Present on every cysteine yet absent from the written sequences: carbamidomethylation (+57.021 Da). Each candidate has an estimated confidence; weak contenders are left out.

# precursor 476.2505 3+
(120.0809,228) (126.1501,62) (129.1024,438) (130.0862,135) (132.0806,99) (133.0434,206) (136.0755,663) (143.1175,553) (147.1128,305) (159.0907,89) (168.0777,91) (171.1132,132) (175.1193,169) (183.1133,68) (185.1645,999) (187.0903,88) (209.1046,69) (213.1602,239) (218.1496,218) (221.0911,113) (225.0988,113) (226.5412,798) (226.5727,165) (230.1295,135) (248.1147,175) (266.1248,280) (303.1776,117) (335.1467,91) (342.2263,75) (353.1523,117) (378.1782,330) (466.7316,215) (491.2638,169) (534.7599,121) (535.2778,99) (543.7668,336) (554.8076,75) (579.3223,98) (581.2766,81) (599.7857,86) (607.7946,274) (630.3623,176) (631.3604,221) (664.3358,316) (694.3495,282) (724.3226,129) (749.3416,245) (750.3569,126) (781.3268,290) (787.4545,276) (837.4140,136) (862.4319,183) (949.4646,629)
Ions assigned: 147.1128 y1 +K | 218.1496 y2 +A | 378.1782 y3 +C | 491.2638 y4 +L | 749.3416 y6 +EE | 862.4319 y7 +I | 949.4646 y8 +S | 543.7668 y9²⁺ +H | 607.7946 y11²⁺ +GA | 664.3358 y12²⁺ +L | 213.1602 b2 +VL | 129.1024 y1-H2O | 130.0862 y1-NH3 | 534.7599 y9-H2O²⁺ | 185.1645 a2 | 266.1248 int(GAH) | 133.0434 imm(C(cam))
Call: VLGAHSIEELCAK
Confidence in the match: firm, 99%
Chemical formula: C61H103N17O20S; Monoisotopic mass: 1425.7286 Da; Precursor error: +0.7 ppm; Explained intensity: 45%; Bonds covered: 10 of 12; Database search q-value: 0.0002; From protein: 6-phosphogluconate dehydrogenase, decarboxylating (FOMPIDRAFT_1021897, S8G1G7); Residues: 54-66; Residues whose order the peaks leave open: G3-A4

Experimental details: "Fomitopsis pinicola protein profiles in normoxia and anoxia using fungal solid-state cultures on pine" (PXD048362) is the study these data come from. The sample originates from Fomitopsis pinicola. The protease here was trypsin. Acquisition instrument: Orbitrap Exploris 480.